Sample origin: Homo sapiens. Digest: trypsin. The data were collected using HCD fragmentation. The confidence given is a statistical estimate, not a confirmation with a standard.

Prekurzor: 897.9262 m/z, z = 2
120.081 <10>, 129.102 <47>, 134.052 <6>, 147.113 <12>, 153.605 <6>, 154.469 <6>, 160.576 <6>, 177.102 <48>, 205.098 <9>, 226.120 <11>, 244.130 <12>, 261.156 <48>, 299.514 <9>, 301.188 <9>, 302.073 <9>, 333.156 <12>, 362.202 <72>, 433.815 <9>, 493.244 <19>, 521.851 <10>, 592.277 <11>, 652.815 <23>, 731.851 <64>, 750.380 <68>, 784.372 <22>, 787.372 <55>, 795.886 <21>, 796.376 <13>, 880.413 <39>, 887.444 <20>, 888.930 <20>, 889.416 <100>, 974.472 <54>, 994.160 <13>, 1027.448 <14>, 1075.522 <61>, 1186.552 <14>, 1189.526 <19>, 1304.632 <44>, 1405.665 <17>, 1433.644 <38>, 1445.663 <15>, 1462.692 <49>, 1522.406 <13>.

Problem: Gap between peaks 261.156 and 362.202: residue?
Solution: Taking the difference yields 101.046, in agreement with threonine (T), residue mass 101.048.

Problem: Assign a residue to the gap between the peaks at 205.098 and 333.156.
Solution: A residue mass of 128.059, that of glutamine (Q), matches the observed gap of 128.058.

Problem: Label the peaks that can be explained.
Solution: 147.113 (y1) | 261.156 (y2) | 362.202 (y3) | 493.244 (y4) | 750.380 (y7) | 887.444 (y8) | 974.472 (y9) | 1075.522 (y10) | 1304.632 (y12) | 652.815 (y12^2) | 1405.665 (y13) | 1462.692 (y14) | 731.851 (y14^2) | 795.886 (y15^2) | 205.098 (b2) | 333.156 (b3) | 592.277 (b6) | 1189.526 (b12) | 1433.644 (b14) | 129.102 (y1-H2O) | 244.130 (y2-NH3) | 1186.552 (y11-NH3) | 1445.663 (y14-NH3) | 787.372 (y15-NH3^2) | 1027.448 (b10-H2O) | 177.102 (a2) | 888.930 (parent-H2O^2) | 889.416 (parent-NH3^2) | 120.081 (imm. F)

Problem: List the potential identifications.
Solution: GFQGTTQTSHGSLMTNK
Estimated probability: 99%
Alternative assignments: -

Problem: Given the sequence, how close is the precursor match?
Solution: The theoretical m/z is 897.9256, which gives an error of +0.7 ppm.

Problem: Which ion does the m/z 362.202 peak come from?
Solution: The annotation at m/z 362.202 is y3, which stands for the last 3 residues (TNK), charge 1+.